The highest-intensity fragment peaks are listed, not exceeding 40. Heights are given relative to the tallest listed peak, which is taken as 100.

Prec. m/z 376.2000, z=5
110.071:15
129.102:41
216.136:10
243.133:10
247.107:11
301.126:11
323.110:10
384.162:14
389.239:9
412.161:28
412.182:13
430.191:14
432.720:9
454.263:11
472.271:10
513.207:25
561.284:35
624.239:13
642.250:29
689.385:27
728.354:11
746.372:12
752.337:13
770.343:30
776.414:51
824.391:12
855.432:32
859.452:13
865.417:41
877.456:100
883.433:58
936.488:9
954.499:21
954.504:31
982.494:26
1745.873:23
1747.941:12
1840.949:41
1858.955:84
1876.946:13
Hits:
1. EYHTEKLVTSKGDKEL: probable
Modifications: none
Elemental formula: C82H133N21O29
Calculated mass: 1875.9578 Da
Explained intensity: 53%
Protein match: Fibrinogen alpha chain (FGA, P02671)
Protein positions: 427-442
Organism: Homo sapiens
Precursor neutral mass: 1875.964 Da
Order not shown by the fragments: Y2-V8, G12-D13, K14-E15
Explained peaks:
y3: 389.239
y5: 561.284
y6: 689.385
y7: 776.414
y8: 877.456
y15: 1747.941
b15: 1745.873
y2-H2O: 243.133
y8-H2O: 859.452
b3-H2O: 412.161
b4-H2O: 513.207
b5-H2O: 642.250
b6-H2O: 770.343
b7-H2O: 883.433
b8-H2O: 982.494
SK internal: 216.136
GDKE internal: 430.191
Imm-H: 110.071

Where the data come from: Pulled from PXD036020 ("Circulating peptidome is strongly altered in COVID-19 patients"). This one is from Homo sapiens. The sample: material: citrate plasma; extract: peptides (anion exchange enrichment, C18 SPE); clinical group: mild COVID-19. These are peptides measured without any protease digest. Tandem mass spectra were obtained on Q Exactive Plus.